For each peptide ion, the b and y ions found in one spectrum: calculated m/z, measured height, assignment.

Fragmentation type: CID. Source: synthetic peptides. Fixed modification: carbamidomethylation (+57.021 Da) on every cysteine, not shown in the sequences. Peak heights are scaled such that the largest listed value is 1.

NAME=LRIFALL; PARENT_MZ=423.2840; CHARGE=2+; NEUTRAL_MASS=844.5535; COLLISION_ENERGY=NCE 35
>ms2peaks
132.10 0.180 "y1"
245.19 0.120 "y2"
270.19 0.050 "b2"
316.22 0.040 "y3"
357.74 0.390 "b6^2"
366.74 0.080 "y6^2"
383.28 0.020 "b3"
530.34 0.070 "b4"
576.38 0.050 "y5"
601.38 0.210 "b5"
714.47 1.000 "b6"
732.48 0.030 "y6"
END

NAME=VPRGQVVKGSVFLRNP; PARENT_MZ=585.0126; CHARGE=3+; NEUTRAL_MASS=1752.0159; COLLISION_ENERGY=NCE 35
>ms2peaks
197.13 0.020 "b2"
230.11 0.010 "y2"
319.19 0.040 "b6^2"
353.23 0.060 "b3"
368.73 0.030 "b7^2"
373.22 0.030 "y6^2"
386.21 0.090 "y3"
410.25 0.020 "b4"
432.77 0.080 "b8^2"
445.25 0.010 "y8^2"
461.29 0.250 "b9^2"
499.30 0.220 "y4"
504.80 0.200 "b10^2"
509.30 0.470 "y9^2"
538.31 0.160 "b5"
554.34 0.190 "b11^2"
558.83 0.050 "y10^2"
627.87 0.080 "b12^2"
637.38 0.400 "b6"
646.37 0.670 "y5"
672.39 0.020 "y12^2"
684.41 0.090 "b13^2"
700.90 0.020 "y13^2"
736.45 1.000 "b7"
745.44 0.200 "y6"
762.46 0.190 "b14^2"
819.48 0.400 "b15^2"
827.48 0.040 "y15^2"
832.47 0.200 "y7"
864.54 0.130 "b8"
889.49 0.840 "y8"
921.56 0.020 "b9"
1017.58 0.130 "y9"
END

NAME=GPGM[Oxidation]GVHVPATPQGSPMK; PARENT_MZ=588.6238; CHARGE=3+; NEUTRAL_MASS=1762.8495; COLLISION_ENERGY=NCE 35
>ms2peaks
326.65 0.103 "b7^2"
359.14 0.051 "b4"
372.69 0.692 "y7^2"
375.21 0.051 "y3"
376.18 0.256 "b8^2"
416.16 0.026 "b5"
423.21 0.179 "y8^2"
424.71 0.051 "b9^2"
458.73 0.026 "y9^2"
460.23 0.103 "b10^2"
507.26 1.000 "y10^2"
510.75 0.385 "b11^2"
515.23 0.974 "b6"
519.26 0.128 "y5"
556.79 0.179 "y11^2"
559.28 0.077 "b12^2"
623.31 0.051 "b13^2"
625.32 0.051 "y12^2"
647.32 0.077 "y6"
652.29 0.205 "b7"
674.86 0.051 "y13^2"
695.33 0.026 "b15^2"
703.37 0.128 "y14^2"
743.86 0.026 "b16^2"
744.37 0.615 "y7"
751.36 0.744 "b8"
776.88 0.077 "y15^2"
805.39 0.718 "y16^2"
809.38 0.103 "b17^2"
845.42 0.077 "y8"
916.46 0.051 "y9"
919.45 0.051 "b10"
1013.51 0.359 "y10"
1020.49 0.231 "b11"
END

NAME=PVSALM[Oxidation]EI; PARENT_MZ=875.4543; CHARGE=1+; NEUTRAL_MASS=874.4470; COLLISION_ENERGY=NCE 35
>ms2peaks
261.14 0.020 "y2"
284.16 0.030 "b3"
355.20 0.130 "b4"
408.18 0.170 "y3"
468.28 0.330 "b5"
521.26 0.160 "y4"
592.30 0.070 "y5"
615.32 0.410 "b6"
679.33 0.260 "y6"
744.36 1.000 "b7"
778.40 0.020 "y7"
END

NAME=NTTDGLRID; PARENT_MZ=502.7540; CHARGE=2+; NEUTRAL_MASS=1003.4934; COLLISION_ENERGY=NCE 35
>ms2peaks
216.10 0.380 "b2"
247.13 0.130 "y2"
317.15 0.050 "b3"
379.69 0.120 "b7^2"
395.21 0.090 "y7^2"
403.23 0.330 "y3"
432.17 0.140 "b4"
436.24 0.220 "b8^2"
445.73 0.150 "y8^2"
489.19 0.140 "b5"
516.31 0.080 "y4"
573.34 0.300 "y5"
602.28 0.110 "b6"
688.36 0.510 "y6"
758.38 0.290 "b7"
789.41 1.000 "y7"
871.46 0.040 "b8"
890.46 0.020 "y8"
END

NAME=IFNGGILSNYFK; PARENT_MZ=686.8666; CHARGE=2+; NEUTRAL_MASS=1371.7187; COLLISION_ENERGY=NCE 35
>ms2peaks
261.16 0.160 "b2"
294.18 0.130 "y2"
375.20 0.070 "b3"
432.22 0.040 "b4"
457.24 0.160 "y3"
471.26 0.030 "y8^2"
489.25 0.040 "b5"
556.79 0.250 "y10^2"
571.29 0.270 "y4"
602.33 0.160 "b6"
630.32 0.190 "y11^2"
658.32 0.750 "y5"
715.41 0.110 "b7"
771.40 0.940 "y6"
802.45 0.070 "b8"
884.49 0.150 "y7"
916.49 0.050 "b9"
941.51 0.230 "y8"
998.53 0.470 "y9"
1079.55 0.110 "b10"
1112.57 1.000 "y10"
1226.62 0.090 "b11"
1259.64 0.060 "y11"
END

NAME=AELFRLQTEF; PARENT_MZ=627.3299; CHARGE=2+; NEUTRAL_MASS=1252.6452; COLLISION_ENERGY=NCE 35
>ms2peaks
201.09 0.070 "b2"
295.13 0.050 "y2"
314.17 0.090 "b3"
396.18 0.290 "y3"
397.21 0.070 "y6^2"
429.75 0.040 "b7^2"
461.24 0.060 "b4"
470.75 0.030 "y7^2"
480.27 0.090 "b8^2"
524.24 0.110 "y4"
527.29 0.290 "y8^2"
544.79 0.690 "b9^2"
591.81 0.070 "y9^2"
617.34 0.120 "b5"
637.32 0.060 "y5"
730.42 0.240 "b6"
793.42 0.160 "y6"
858.48 1.000 "b7"
940.49 0.210 "y7"
959.53 0.350 "b8"
1053.57 0.150 "y8"
1088.57 0.250 "b9"
END

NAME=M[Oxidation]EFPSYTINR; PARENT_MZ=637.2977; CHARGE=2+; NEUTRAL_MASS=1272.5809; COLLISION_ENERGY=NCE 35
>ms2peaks
277.09 0.170 "b2"
289.16 0.030 "y2"
402.25 0.030 "y3"
424.15 0.570 "b3"
425.72 0.030 "y7^2"
499.26 0.090 "y8^2"
503.29 0.100 "y4"
608.24 0.020 "b5"
666.36 0.030 "y5"
753.39 0.050 "y6"
771.30 0.040 "b6"
850.44 1.000 "y7"
872.35 0.020 "b7"
985.43 0.030 "b8"
997.51 0.230 "y8"
END

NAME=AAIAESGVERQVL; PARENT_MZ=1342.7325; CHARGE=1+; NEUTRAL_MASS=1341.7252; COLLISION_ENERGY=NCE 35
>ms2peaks
515.33 0.240 "y4"
600.30 0.030 "b7"
644.37 0.030 "y5"
699.37 0.050 "b8"
743.44 0.020 "y6"
800.46 0.090 "y7"
828.41 0.040 "b9"
887.49 1.000 "y8"
984.51 0.410 "b10"
1016.54 0.040 "y9"
1087.57 0.070 "y10"
1112.57 0.240 "b11"
1200.66 0.060 "y11"
1211.64 0.280 "b12"
1271.70 0.020 "y12"
END